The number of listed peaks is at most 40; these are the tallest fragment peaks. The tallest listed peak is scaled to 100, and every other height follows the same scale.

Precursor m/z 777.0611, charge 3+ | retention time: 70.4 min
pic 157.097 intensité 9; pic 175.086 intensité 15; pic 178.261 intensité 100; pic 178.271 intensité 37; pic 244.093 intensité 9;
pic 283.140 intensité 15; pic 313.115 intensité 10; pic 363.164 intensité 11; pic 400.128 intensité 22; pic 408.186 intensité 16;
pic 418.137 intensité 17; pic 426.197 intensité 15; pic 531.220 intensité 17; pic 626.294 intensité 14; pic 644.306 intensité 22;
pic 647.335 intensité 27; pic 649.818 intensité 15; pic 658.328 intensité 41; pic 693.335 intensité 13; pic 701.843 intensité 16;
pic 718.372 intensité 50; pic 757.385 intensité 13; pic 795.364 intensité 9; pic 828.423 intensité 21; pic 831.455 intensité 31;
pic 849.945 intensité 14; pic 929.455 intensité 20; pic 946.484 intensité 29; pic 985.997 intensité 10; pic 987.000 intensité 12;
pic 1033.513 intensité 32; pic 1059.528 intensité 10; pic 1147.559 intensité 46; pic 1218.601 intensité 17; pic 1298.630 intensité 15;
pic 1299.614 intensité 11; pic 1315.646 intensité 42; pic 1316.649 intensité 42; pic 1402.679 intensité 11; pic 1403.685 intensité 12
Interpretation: ENC(+71.04)LILAVSPANSDLANSDALK, 0.90
Precursor error: -0.7 ppm | Matched intensity: 69% | Backbone bonds with an ion: 15 of 21 | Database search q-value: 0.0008 | Protein: Dynamin-1 (DNM1, A0A2I3N543) | Observed mass: 2328.161 Da
Peaks accounted for: b2+ 244.09; internal-PAN 283.14; b3-H2O+ 400.13; b3+ 418.14; b4+ 531.22; b5-H2O+ 626.29; b5+ 644.31; y6+ 647.34; y13-NH3++ 649.82; y13++ 658.33; y14-NH3++ 693.34; y14++ 701.84; y7+ 718.37; b6+ 757.39; b7+ 828.42; y8+ 831.46; y9-NH3+ 929.46; y9+ 946.48; y10+ 1033.51; y11+ 1147.56; y12+ 1218.60; y13-NH3+ 1298.63; y13+ 1315.65; y13+ isotope 1316.65; y14+ 1402.68; y14+ isotope 1403.69

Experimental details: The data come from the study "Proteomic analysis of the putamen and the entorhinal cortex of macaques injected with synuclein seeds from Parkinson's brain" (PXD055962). Sample details: organism: Papio (baboon). Proteolytic enzyme: trypsin. How were the spectra acquired? On Orbitrap Fusion Lumos, using HCD.